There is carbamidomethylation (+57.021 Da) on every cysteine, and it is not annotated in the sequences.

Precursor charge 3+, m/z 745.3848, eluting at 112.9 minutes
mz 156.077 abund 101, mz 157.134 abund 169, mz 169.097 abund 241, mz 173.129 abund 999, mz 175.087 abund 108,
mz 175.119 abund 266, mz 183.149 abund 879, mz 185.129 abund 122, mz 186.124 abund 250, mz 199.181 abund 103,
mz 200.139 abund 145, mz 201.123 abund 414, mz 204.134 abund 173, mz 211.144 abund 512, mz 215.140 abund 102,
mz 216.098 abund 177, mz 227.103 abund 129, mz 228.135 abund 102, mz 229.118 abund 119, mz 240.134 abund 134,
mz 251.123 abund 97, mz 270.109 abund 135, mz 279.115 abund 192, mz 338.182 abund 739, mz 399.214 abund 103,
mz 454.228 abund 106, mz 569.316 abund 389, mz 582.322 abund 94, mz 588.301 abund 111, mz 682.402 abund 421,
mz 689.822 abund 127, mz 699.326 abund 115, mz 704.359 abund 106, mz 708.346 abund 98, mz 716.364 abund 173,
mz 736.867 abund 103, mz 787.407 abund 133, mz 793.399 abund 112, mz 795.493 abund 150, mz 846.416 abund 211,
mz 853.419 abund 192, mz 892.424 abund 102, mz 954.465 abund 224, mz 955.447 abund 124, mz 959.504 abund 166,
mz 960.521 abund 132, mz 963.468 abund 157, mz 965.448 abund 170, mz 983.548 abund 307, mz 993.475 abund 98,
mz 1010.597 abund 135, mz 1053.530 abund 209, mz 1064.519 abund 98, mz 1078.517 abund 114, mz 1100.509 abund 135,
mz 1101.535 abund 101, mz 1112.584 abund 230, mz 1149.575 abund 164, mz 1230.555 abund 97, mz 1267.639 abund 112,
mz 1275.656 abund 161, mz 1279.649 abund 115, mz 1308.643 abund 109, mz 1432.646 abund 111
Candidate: MFVKPGDALYEGMIIGIHSR
ID confidence: very strong
Could also be: none
Chemical formula: C101H160N26O27S2
Calculated monoisotopic mass: 2233.1388 Da
Bond coverage: 11 of 19
From protein: Large ribosomal subunit assembly factor BipA (bipA, Q1LLS3)
Position in protein: 511-530
Measured neutral mass: 2233.133 Da
Peak labels:
175.119 → y1
251.123 → a2
270.109 → internal PGD
279.115 → b2
338.182 → internal IHS
399.214 → y3
454.228 → internal PGDAL
569.316 → y5
682.402 → y6
795.493 → y7
846.416 → b8
853.419 → b16-NH3++
959.504 → b9
983.548 → y9
1112.584 → y10
1275.656 → y11
1308.643 → b12

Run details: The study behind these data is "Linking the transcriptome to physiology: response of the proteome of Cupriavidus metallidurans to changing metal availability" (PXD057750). Species of origin: Cupriavidus metallidurans CH34. The sample: medium: Tris-buffered mineral salt medium with sodium gluconate. Proteins were digested with trypsin. The spectra come from Orbitrap Exploris 480, and fragmentation was by HCD.